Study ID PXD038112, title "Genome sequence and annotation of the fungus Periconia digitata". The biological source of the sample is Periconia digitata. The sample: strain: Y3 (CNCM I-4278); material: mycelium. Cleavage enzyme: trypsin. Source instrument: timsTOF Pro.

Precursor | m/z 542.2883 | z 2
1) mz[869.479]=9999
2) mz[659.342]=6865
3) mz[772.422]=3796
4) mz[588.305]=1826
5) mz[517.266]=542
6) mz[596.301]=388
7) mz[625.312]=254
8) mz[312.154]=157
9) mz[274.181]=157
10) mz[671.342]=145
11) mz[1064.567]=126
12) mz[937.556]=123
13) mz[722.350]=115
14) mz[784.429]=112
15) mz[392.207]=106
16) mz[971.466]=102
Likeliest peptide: DVPLAANEVR
Confidence: very strong, 99%
Also possible: none close
Calculated mass: 1082.5720 Da
Mass error: -9.2 ppm
Share of listed intensity explained: 96%
Backbone bonds with an ion: 6 of 9
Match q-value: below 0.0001
Taxon: Periconia digitata
Residues the ladder does not order: D1-V2, N7-E8, V9-R10
Interpreted peaks:
1) mz[869.479]=9999 y8
2) mz[659.342]=6865 y6
3) mz[772.422]=3796 y7
4) mz[588.305]=1826 y5
5) mz[517.266]=542 y4
6) mz[596.301]=388 PLAANE internal
7) mz[625.312]=254 ?
8) mz[312.154]=157 b3
9) mz[274.181]=157 y2
10) mz[671.342]=145 ?
11) mz[1064.567]=126 ?
12) mz[937.556]=123 ?
13) mz[722.350]=115 ?
14) mz[784.429]=112 ?
15) mz[392.207]=106 ?
16) mz[971.466]=102 ?